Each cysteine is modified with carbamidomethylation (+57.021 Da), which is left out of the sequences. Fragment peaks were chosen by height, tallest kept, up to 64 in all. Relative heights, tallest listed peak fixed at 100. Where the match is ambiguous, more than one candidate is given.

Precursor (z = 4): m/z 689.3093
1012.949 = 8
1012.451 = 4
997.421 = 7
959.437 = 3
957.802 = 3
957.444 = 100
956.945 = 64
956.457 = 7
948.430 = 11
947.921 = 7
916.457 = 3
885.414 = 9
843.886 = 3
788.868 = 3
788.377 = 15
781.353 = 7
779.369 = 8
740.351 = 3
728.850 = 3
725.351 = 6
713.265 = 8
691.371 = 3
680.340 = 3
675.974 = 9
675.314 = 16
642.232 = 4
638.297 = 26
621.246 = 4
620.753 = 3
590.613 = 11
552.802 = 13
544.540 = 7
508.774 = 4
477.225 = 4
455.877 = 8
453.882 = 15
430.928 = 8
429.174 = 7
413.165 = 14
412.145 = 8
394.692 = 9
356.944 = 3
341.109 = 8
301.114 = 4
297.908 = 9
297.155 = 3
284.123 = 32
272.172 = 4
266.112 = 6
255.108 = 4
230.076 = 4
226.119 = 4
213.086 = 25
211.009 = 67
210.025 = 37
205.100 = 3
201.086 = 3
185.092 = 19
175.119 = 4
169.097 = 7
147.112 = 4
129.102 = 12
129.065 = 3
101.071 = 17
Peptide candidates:
1. DPAEGDGAQPEETPRDGDKPEETQGK picked at isotope +1, 90%
Share of listed intensity explained: 57% | Cleavages seen: 13 of 25 | From protein: Neutral alpha-glucosidase AB (GANAB, Q14697) | Position in protein: 192-217 | Residues whose order the peaks leave open: D1-P2, G5-G7, P10-E11, R15-D18, P20-G25
Assignments: imm Q = 101.071 | y1-H2O = 129.102 | y1 = 147.112 | a2 = 185.092 | b2 = 213.086 | int(GDG) = 230.076 | b3-H2O = 266.112 | b3 = 284.123 | int(AQP) = 297.155 | int(GDGA) = 301.114 | y7^2 = 394.692 | b4 = 413.165 | y12^3 = 453.882 | y17^3 = 638.297 | b7 = 642.232 | b8 = 713.265 | y13^2 = 728.850 | y14^2 = 779.369 | y7 = 788.377 | y15^2 = 843.886 | y8 = 916.457 | y17-NH3^2 = 948.430 | y17^2 = 956.945 | y17^2 M+1 = 957.444 | y18-NH3^2 = 1012.451 | y18-NH3^2 M+1 = 1012.949

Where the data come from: Species sampled: Homo sapiens. The sample: strain: primary erythroid progenitor (CFU-E) cells; material: whole cell lysate; clinical group: healthy donor; treatment: unstimulated, growth factor deprived; method: label-free LC-MS/MS, Q Exactive. Protease for the digest: trypsin. Fragmented using HCD.